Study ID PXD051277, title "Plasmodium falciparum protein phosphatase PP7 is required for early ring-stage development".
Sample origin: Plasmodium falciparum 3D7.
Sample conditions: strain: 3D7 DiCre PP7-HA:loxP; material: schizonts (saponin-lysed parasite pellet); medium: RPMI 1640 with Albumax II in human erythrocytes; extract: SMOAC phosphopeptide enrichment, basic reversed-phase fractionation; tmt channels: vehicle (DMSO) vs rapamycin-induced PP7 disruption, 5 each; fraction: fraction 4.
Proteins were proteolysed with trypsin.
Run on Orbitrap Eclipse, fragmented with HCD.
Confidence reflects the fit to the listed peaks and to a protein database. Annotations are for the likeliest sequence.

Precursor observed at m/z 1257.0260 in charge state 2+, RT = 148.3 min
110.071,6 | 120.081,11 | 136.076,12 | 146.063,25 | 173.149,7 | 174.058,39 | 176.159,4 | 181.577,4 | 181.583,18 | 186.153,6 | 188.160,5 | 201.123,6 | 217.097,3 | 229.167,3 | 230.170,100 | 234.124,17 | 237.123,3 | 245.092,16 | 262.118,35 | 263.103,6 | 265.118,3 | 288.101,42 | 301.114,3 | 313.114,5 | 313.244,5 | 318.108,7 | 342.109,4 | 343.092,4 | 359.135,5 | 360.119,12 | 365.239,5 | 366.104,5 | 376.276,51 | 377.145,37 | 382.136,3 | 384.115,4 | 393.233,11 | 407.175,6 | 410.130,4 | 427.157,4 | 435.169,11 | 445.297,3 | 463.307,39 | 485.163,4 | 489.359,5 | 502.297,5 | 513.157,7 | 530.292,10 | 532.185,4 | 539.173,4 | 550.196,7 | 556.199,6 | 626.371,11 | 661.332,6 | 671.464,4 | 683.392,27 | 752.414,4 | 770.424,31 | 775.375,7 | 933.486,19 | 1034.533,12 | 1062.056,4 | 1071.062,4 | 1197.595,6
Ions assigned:
| m/z | ion |
|---|---|
| 376.28 | y1 +K[TMT6plex] |
| 463.31 | y2 +S |
| 626.37 | y3 +Y |
| 683.39 | y4 +G |
| 770.42 | y5 +S |
| 933.49 | y6 +Y |
| 1034.53 | y7 +T |
| 1197.60 | y8 +Y |
| 174.06 | b1 +[Acetyl]-M |
| 288.10 | b2 +N |
| 435.17 | b3 +F |
| 550.20 | b4 +D |
| 445.30 | y2-H2O |
| 752.41 | y5-H2O |
| 532.19 | b4-H2O |
| 146.06 | a1 |
| 407.18 | a3 |
| 234.12 | internal NF-CO |
| 237.12 | internal YT-CO |
| 262.12 | internal NF |
| 263.10 | internal FD |
| 265.12 | internal YT |
| 301.11 | internal GNE |
| 377.15 | internal NFD |
| 120.08 | imm F |
| 136.08 | imm Y |
| 230.17 | tag ion |
Matches:
1. [Acetyl]-MNFDIAS[Phospho]DGNEYTYSGYSK[TMT6plex], firm
Modifications: acetylation on the N-terminus, phosphorylation on S7 and a TMT 6/10/11-plex tag on K19
Formula: C104[13C]4H155N23[15N]O41PS
Matched intensity: 72%
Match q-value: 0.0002
Organism: Plasmodium falciparum
Neutral mass: 2512.037 Da